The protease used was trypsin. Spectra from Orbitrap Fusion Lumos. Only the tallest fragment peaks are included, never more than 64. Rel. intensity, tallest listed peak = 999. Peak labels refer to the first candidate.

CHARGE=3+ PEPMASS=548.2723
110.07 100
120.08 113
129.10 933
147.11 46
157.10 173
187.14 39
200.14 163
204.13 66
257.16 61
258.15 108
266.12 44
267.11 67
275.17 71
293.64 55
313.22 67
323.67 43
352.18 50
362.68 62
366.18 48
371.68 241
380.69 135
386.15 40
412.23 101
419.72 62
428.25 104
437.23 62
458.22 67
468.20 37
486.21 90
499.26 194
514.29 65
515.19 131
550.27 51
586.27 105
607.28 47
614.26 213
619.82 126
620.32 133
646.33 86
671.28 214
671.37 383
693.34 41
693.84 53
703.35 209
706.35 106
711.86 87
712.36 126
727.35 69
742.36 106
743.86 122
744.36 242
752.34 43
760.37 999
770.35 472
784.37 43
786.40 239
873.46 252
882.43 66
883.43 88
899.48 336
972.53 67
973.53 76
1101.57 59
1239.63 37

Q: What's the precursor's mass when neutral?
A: 1641.795 Da, the result of (m/z minus 1.00728) times 3.

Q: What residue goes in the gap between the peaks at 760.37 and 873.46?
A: For a gap of 113.09, the match is leucine or isoleucine (L/I), with residue mass 113.08.

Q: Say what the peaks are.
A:
110.07	imm H
120.08	imm F
129.10	a_2
147.11	y_1
157.10	b_2
257.16	y_2-H2O
258.15	b_3
266.12	int HQ
267.11	int HE
275.17	y_2
323.67	y_5++
352.18	y_6++
366.18	int HEV
371.68	y_7-H2O++
380.69	y_7++
386.15	int TM[Oxidation]H
412.23	y_3
437.23	y_8++
499.26	y_4
515.19	int TM[Oxidation]HE
607.28	b_12-H2O++
619.82	y_11++
620.32	y_11++ M+1
646.33	y_5
671.28	b_6
693.34	y_12++
693.84	y_12++ M+1
703.35	y_6
706.35	b_7-CH4SO
711.86	y_13-CH4SO++
712.36	y_13-CH4SO++ M+1
742.36	y_7-H2O
743.86	y_13++
752.34	b_7-H2O
760.37	y_7
770.35	b_7
873.46	y_8
883.43	b_8
972.53	y_9
973.53	y_9 M+1
1101.57	y_10

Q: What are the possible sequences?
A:
#1 GVTM[Oxidation]HEVIGGFSHQK	confident